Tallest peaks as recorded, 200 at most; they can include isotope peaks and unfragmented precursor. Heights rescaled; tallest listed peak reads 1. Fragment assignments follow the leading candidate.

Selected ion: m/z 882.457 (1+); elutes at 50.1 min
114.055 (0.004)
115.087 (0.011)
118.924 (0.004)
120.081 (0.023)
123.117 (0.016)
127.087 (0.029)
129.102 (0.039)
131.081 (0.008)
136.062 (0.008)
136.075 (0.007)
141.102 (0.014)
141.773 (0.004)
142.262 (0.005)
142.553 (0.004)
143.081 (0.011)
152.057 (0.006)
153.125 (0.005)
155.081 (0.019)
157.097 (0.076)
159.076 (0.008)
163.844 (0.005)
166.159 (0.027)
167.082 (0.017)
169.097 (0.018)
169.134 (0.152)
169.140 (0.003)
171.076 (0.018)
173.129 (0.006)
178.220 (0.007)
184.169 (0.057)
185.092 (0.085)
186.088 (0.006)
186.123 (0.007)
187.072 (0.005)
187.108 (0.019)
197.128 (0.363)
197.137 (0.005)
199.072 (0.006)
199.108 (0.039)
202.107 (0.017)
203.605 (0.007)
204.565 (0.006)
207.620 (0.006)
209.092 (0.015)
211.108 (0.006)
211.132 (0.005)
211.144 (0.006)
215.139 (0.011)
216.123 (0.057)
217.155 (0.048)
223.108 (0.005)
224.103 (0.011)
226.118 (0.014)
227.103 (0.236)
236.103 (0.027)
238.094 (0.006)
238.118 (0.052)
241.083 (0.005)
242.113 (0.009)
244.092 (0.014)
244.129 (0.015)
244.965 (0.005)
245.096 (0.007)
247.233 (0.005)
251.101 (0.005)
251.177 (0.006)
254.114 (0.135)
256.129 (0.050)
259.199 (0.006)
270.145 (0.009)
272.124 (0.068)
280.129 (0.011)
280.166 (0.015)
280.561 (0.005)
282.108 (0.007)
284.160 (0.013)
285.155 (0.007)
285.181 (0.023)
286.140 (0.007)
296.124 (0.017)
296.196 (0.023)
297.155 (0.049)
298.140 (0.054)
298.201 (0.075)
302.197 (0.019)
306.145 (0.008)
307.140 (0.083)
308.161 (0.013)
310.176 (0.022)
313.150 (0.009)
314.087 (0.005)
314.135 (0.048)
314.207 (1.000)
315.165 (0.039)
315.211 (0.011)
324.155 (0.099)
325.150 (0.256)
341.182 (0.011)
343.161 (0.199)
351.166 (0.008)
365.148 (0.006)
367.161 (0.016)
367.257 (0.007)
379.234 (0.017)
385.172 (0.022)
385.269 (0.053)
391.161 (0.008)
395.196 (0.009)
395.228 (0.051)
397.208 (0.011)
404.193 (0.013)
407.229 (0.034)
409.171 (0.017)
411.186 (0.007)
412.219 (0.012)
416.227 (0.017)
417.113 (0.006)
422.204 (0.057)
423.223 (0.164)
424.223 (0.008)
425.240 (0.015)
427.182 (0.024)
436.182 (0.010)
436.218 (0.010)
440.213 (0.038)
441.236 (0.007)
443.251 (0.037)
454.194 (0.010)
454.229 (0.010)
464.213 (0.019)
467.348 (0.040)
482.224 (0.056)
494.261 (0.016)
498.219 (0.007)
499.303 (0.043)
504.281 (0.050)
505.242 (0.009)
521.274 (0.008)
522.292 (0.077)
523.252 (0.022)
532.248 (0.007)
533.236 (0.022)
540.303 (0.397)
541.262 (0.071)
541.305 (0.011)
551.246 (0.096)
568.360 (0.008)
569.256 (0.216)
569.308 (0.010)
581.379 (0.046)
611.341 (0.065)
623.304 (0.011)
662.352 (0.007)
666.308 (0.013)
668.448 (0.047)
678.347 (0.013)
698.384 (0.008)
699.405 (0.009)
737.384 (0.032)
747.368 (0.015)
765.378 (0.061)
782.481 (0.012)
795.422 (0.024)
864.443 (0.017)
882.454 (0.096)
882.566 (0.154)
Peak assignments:
m/z 217.155: y2
m/z 314.207: y3
m/z 443.251: y4
m/z 540.303: y5
m/z 611.341: y6
m/z 795.422: y8
m/z 185.092: b2
m/z 272.124: b3
m/z 343.161: b4
m/z 440.213: b5
m/z 569.256: b6
m/z 666.308: b7
m/z 765.378: b8
m/z 296.196: y3-H2O
m/z 425.240: y4-H2O
m/z 522.292: y5-H2O
m/z 325.150: b4-H2O
m/z 422.204: b5-H2O
m/z 551.246: b6-H2O
m/z 747.368: b8-H2O
m/z 157.097: a2
m/z 244.129: a3
m/z 315.165: a4
m/z 412.219: a5
m/z 541.262: a6
m/z 737.384: a8
m/z 864.443: p-H2O
m/z 882.454: p
m/z 131.081: int SA-CO
m/z 141.102: int AP-CO
m/z 159.076: int SA
m/z 169.097: int AP
m/z 169.134: int PV-CO
m/z 197.128: int PV
m/z 199.108: int PE-CO
m/z 209.092: int PE-H2O
m/z 227.103: int PE
m/z 238.118: int PSA-H2O
m/z 256.129: int PSA
m/z 280.129: int APE-H2O
m/z 298.140: int APE
m/z 306.145: int PEP-H2O
m/z 324.155: int PEP
m/z 385.172: int SAPE
m/z 423.223: int PEPV
m/z 482.224: int PSAPE
m/z 315.211: y3 13C
m/z 424.223: int PEPV 13C
m/z 541.305: y5 13C
Candidate peptides:
  SPSAPEPVV: 99%
PTMs: none; Molecular formula: C39H63N9O14; Monoisotopic mass: 881.4494 Da; Protein match: SEC14-like protein 1 (SEC14L1, Q92503); Measured neutral mass: 881.450 Da

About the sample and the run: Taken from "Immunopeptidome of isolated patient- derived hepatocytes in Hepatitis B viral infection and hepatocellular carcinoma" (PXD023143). This sample is of Homo sapiens origin. Conditions of this sample: extract: HLA-I bound peptides (immunoprecipitation). Protease treatment was omitted before the peptides were measured. The mass spectrometer used was Orbitrap Fusion Lumos, with HCD as the fragmentation method.